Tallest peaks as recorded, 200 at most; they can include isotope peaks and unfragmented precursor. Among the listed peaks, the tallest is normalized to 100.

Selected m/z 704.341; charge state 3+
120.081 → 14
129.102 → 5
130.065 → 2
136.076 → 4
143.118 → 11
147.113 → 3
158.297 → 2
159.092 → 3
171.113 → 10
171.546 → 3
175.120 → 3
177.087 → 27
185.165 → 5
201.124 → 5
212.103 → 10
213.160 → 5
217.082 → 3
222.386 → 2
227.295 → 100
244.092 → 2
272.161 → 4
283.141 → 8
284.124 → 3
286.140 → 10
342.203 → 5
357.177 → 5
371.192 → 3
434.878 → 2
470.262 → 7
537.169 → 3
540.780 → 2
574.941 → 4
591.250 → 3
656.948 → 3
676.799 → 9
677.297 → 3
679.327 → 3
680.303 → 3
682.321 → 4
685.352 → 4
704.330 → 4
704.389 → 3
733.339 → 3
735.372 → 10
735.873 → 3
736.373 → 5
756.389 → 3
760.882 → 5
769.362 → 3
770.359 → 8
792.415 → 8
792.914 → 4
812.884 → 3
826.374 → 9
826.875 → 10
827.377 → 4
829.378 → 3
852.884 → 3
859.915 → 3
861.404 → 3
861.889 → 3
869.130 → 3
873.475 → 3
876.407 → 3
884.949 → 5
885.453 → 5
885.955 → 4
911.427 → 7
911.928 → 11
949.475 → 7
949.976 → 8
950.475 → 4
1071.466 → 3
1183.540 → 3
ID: VADALTNAVAHVDDM(ox)PNALSA
ID confidence: 85%
Other candidates: something else (prob. 15%)
Mods: oxidation on M15
Share of listed intensity explained: 25%
Protein: Hemoglobin subunit alpha (HBA1, P69905)
Location: 63-83
Neutral mass: 2110.001 Da
Order not shown by the fragments: V1-A2, T6-N7, V9-M15, P16-A18, S20-A21
Peak annotations:
- 143.118: a2
- 171.113: b2
- 177.087: y2
- 272.161: y3-H2O
- 283.141: int. PNA
- 286.140: b3
- 357.177: b4
- 371.192: int. ADAL
- 470.262: b5
- 685.352: b7
- 756.389: b8
- 770.359: b15++
- 911.427: b18++
- 911.928: b18++ M+1

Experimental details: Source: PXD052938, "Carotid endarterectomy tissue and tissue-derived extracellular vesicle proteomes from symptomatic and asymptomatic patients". The specimen is from Homo sapiens. The digest was prepared with trypsin. Instrument used: Orbitrap Exploris 480. Fragmentation used: HCD.